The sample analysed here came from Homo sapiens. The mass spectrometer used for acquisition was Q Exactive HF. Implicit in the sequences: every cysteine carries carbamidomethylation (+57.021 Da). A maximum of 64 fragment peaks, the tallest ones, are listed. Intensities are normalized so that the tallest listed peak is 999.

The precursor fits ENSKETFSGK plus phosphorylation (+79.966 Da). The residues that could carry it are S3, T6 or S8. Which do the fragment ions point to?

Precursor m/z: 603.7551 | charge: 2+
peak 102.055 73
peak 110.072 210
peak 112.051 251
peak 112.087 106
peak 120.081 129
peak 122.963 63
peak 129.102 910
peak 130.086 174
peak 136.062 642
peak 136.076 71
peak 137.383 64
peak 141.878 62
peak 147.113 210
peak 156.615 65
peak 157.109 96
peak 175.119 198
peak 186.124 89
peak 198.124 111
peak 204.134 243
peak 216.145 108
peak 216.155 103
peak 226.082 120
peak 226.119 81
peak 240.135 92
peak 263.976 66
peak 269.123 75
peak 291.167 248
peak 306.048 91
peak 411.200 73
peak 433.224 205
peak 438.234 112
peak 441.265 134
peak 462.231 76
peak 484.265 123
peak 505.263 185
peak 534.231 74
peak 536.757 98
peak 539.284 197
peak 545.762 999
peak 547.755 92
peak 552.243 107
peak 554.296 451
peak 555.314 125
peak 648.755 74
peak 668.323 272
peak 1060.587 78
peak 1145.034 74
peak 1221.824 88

S3 fits y5 at 539.284 and y6 at 668.323; the alternative, T6, fails to. Compatible with y3 at 291.167, y5 at 539.284 and y6 at 668.323: S3. Not compatible: S8. The site is S3, and the peptide is written ENS(+79.97)KETFSGK.

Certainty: 0.99
Fragment ions: y1 = 147.113, y2 = 204.134, y3 = 291.167, y4 = 438.234, y5 = 539.284, y6 = 668.323, y1-H2O = 129.102, y1-NH3 = 130.086, y2-H2O = 186.124, y8-H3PO4^2 = 433.224, b2-H2O = 226.082, a1 = 102.055, immonium F = 120.081